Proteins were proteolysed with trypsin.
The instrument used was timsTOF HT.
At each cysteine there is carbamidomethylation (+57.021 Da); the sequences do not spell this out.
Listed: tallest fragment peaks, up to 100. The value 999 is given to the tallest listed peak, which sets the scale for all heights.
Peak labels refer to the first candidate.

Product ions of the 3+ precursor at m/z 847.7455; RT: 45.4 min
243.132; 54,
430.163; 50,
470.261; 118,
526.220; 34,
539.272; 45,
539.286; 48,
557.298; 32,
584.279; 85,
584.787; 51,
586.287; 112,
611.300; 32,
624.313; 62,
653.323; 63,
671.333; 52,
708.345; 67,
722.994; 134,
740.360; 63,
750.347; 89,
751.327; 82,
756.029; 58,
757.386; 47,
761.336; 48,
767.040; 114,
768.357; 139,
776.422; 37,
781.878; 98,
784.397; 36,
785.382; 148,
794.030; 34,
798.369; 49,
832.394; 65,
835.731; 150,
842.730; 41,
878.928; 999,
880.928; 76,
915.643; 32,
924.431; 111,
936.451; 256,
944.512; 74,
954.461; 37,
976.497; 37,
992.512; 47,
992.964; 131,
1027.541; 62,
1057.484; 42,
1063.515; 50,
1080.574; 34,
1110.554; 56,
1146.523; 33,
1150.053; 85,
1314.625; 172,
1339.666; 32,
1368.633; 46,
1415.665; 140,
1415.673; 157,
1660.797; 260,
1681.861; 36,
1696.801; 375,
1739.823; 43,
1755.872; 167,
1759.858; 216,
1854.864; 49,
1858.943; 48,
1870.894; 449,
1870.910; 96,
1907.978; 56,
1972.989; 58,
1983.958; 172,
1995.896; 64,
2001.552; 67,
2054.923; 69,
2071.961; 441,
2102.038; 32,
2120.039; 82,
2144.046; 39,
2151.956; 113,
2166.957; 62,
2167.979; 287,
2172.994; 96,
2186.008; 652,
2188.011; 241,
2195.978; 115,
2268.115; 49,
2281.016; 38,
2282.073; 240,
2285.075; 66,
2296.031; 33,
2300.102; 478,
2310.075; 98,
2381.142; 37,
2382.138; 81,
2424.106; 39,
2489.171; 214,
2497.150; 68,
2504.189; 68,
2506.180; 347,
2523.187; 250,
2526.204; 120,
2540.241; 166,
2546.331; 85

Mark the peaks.
624.313: y6
924.431: y8
1110.554: y10
584.279: y11^2
1314.625: y12
1415.673: y13
708.345: y13^2
781.878: y14^2
878.928: y16^2
1870.894: y17
992.964: y18^2
2071.961: y19
2186.008: y20
1150.053: y21^2
767.040: y21^3
243.132: b2
470.261: b4
557.298: b5
671.333: b6
785.382: b7
1739.823: y16-NH3
2054.923: y19-NH3
2167.979: y20-H2O
2282.073: y21-NH3
539.286: b5-H2O
653.323: b6-H2O
768.357: b7-NH3
757.386: a7

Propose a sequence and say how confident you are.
{"ELINSNNPPFTFGSVYHGGTYAR": 0.99}